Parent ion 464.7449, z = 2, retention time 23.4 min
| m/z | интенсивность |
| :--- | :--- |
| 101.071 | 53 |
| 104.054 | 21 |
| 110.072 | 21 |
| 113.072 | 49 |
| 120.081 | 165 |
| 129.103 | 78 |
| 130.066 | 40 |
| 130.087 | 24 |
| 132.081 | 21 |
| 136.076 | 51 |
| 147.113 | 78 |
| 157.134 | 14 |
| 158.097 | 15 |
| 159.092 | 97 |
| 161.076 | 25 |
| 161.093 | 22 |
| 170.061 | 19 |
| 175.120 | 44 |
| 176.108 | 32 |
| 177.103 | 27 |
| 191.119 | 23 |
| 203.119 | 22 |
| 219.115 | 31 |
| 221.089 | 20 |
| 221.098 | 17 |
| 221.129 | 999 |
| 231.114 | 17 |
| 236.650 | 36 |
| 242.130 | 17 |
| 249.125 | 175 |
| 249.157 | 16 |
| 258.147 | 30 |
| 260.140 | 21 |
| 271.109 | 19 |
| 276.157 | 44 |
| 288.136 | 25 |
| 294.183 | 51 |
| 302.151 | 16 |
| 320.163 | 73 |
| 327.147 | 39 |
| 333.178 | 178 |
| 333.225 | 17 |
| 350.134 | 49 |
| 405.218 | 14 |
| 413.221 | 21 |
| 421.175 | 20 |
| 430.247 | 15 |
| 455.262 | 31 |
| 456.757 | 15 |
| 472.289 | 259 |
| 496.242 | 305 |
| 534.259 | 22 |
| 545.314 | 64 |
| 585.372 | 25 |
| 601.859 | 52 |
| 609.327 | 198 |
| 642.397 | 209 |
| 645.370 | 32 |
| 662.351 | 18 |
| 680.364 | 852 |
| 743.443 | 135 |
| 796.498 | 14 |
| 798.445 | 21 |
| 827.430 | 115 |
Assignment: TFALYGEK
Confidence in the match: very strong
Next best: nothing close
Mods: none; Elemental formula: C44H65N9O13; Theoretical neutral mass: 927.4702 Da; Mass error: +5.4 ppm; Intensity explained: 67%; Bond coverage: 7 of 7; From protein: Methyl coenzyme M reductase, component A2 (atwA, Q6LZK7); Location: 119-126; Protein's organism: Methanococcus maripaludis; Observed mass: 927.475 Da; Residues the ladder does not order: none
Explained peaks:
| m/z | ion |
|---|---|
| 147.113 | y1 |
| 276.157 | y2 |
| 333.178 | y3 |
| 496.242 | y4 |
| 609.327 | y5 |
| 680.364 | y6 |
| 827.430 | y7 |
| 249.125 | b2 |
| 320.163 | b3 |
| 129.103 | y1-H2O |
| 130.087 | y1-NH3 |
| 258.147 | y2-H2O |
| 662.351 | y6-H2O |
| 405.218 | y7-H2O++ |
| 231.114 | b2-H2O |
| 302.151 | b3-H2O |
| 221.129 | a2 |
| 191.119 | int. FA-CO |
| 219.115 | int. FA |
| 350.134 | int. YGE |
| 120.081 | immonium F |
| 136.076 | immonium Y |
Probably co-isolated: WTGIPVTR, charge 2, m/z 465.27; its peaks: y1 175.120, b2 288.136, y4 472.289, y5 585.372, y6 642.397, y7 743.443

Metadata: The study covers Nitratidesulfovibrio vulgaris str. Hildenborough and Methanococcus maripaludis S2. Sample conditions: material: whole cells; medium: CCMA medium, anaerobic, 37 °C; time: stationary phase. Peptides were generated by digestion with trypsin. Acquisition: HCD on Orbitrap Exploris 480.